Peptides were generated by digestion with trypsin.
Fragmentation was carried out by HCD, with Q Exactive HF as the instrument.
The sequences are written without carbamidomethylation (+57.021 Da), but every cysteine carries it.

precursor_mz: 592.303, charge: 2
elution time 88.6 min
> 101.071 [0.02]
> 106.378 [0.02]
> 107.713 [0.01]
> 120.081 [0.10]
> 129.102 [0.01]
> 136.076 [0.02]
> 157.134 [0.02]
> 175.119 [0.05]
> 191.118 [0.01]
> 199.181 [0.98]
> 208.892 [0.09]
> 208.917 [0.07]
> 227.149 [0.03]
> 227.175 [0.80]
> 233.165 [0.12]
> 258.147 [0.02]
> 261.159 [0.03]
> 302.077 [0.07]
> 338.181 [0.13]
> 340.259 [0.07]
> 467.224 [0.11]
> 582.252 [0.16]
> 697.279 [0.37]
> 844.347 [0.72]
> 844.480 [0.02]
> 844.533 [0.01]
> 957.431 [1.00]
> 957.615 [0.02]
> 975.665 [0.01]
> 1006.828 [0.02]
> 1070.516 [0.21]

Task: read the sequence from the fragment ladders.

Precursor m/z 592.303, charge 2+, neutral mass 1182.591 Da.

From the C-terminus, the y series, with water plus one proton (19.018) as its origin:
y1 175.119: +156.101 = R
y2 338.181: +163.062 = Y
y3 467.224: +129.043 = E
y4 582.252: +115.028 = D
y5 697.279: +115.027 = D
y6 844.347: +147.068 = F
y7 957.431: +113.084 = L/I
y8 1070.516: +113.085 = L/I
Going from the last y ion to the whole peptide (MH+): 113.08 = L/I

The b series goes from the N-terminus, and its starting value is a proton (1.007):
b2 227.175: +226.168 = a mass that would fit L/I + L/I
b3 340.259: +113.084 = L/I

The match is the peptide ILLFDDEYR. Its calculated mass is 1182.592 Da. The steps do not tell L from I, so the letters chosen there are not shown by the ladders.

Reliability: almost certain, 99%
Peak identities: imm(F) (120.081), imm(Y) (136.076), y1 (175.119), a2 (199.181), b2 (227.175), int. LF-CO (233.165), int. LF (261.159), y2 (338.181), b3 (340.259), y3 (467.224), y4 (582.252), y5 (697.279), y6 (844.347), y7 (957.431), y8 (1070.516)